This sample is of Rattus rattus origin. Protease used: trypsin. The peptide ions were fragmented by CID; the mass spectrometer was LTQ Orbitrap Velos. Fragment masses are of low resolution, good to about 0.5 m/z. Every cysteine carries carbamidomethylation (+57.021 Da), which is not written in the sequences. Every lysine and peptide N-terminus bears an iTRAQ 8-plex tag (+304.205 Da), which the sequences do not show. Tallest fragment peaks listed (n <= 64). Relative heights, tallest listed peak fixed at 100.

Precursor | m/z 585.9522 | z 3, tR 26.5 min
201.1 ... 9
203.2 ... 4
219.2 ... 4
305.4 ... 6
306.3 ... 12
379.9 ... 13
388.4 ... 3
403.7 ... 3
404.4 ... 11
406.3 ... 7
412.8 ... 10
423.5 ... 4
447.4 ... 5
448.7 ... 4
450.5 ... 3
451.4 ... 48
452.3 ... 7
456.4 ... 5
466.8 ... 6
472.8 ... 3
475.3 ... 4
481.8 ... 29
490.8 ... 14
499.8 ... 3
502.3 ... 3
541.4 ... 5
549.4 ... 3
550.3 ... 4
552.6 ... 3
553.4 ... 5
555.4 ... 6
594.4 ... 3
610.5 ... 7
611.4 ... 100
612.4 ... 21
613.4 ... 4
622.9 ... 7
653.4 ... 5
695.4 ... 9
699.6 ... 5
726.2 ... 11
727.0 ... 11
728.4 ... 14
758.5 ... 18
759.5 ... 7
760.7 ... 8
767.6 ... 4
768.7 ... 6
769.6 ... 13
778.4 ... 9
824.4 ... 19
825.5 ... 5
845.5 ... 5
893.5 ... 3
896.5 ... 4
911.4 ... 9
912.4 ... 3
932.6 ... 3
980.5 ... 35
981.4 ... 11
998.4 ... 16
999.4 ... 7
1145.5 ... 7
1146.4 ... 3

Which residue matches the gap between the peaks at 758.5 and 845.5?
Subtraction gives 87.0, which matches the residue mass of serine (S) (87.0).

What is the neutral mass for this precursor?
(m/z − 1.00728) × 3 = 1754.835 Da.

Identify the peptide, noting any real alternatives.
TCEESSFCK
Match confidence: very high

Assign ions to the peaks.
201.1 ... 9 unknown
203.2 ... 4 unknown
219.2 ... 4 unknown
305.4 ... 6 unknown
306.3 ... 12 y2^2+
379.9 ... 13 y3^2+
388.4 ... 3 unknown
403.7 ... 3 unknown
404.4 ... 11 unknown
406.3 ... 7 b1
412.8 ... 10 b4^2+
423.5 ... 4 unknown
447.4 ... 5 unknown
448.7 ... 4 unknown
450.5 ... 3 unknown
451.4 ... 48 y1
452.3 ... 7 y1 isotope
456.4 ... 5 b5^2+
466.8 ... 6 y5^2+
472.8 ... 3 unknown
475.3 ... 4 unknown
481.8 ... 29 unknown
490.8 ... 14 b6-H2O^2+
499.8 ... 3 b6^2+
502.3 ... 3 unknown
541.4 ... 5 unknown
549.4 ... 3 unknown
550.3 ... 4 unknown
552.6 ... 3 unknown
553.4 ... 5 unknown
555.4 ... 6 unknown
594.4 ... 3 y2-NH3
610.5 ... 7 unknown
611.4 ... 100 y2
612.4 ... 21 y2 isotope
613.4 ... 4 unknown
622.9 ... 7 unknown
653.4 ... 5 b8^2+
695.4 ... 9 b3
699.6 ... 5 unknown
726.2 ... 11 unknown
727.0 ... 11 unknown
728.4 ... 14 unknown
758.5 ... 18 y3
759.5 ... 7 y3 isotope
760.7 ... 8 unknown
767.6 ... 4 unknown
768.7 ... 6 unknown
769.6 ... 13 unknown
778.4 ... 9 unknown
824.4 ... 19 b4
825.5 ... 5 b4 isotope
845.5 ... 5 y4
893.5 ... 3 unknown
896.5 ... 4 unknown
911.4 ... 9 b5
912.4 ... 3 b5 isotope
932.6 ... 3 y5
980.5 ... 35 b6-H2O
981.4 ... 11 b6-H2O isotope
998.4 ... 16 b6
999.4 ... 7 b6 isotope
1145.5 ... 7 b7
1146.4 ... 3 b7 isotope

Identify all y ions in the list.
y1, y2, y3, y4 and y5.

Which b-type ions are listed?
b1, b3, b4, b5, b6, b7 and b8.

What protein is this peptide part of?
Glucosidase II alpha subunit (Ganab, D3ZAN3, Rattus norvegicus), residues 40 to 48.